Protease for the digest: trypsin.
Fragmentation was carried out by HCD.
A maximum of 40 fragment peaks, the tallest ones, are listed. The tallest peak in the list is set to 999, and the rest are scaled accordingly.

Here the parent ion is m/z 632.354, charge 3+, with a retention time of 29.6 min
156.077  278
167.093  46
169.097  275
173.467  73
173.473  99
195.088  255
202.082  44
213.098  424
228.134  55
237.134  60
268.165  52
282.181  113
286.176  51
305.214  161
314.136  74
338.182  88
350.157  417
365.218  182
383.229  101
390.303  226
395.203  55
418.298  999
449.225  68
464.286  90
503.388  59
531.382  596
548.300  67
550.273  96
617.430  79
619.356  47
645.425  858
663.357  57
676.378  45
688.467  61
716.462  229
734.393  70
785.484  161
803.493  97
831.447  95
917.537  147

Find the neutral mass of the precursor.
Using (m/z − 1.00728) × 3, the mass is 1894.040 Da.

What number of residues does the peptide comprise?
Its length is 15 residues.

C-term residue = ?
H, histidine.

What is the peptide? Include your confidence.
[iTRAQ8plex]-LLNASNFPAITVHGH
Confidence: secure, 99%
Other candidates: -

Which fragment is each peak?
156.077 → y1+ +H
213.098 → y2+ +G
350.157 → y3+ +H
449.225 → y4+ +V
550.273 → y5+ +T
663.357 → y6+ +I
734.393 → y7+ +A
831.447 → y8+ +P
418.298 → b1+ +[iTRAQ8plex]-L
531.382 → b2+ +L
645.425 → b3+ +N
716.462 → b4+ +A
803.493 → b5+ +S
917.537 → b6+ +N
195.088 → y2-H2O+
785.484 → b5-H2O+
390.303 → a1+
503.388 → a2+
617.430 → a3+
688.467 → a4+
169.097 → int(PA)
202.082 → int(SN)
228.134 → int(LN)
237.134 → int(VH)
268.165 → int(AIT-H2O)
282.181 → int(PAI)
286.176 → int(AIT)
338.182 → int(TVH)
383.229 → int(PAIT)
395.203 → int(TVHG)
619.356 → int(PAITVH)
305.214 → whole tag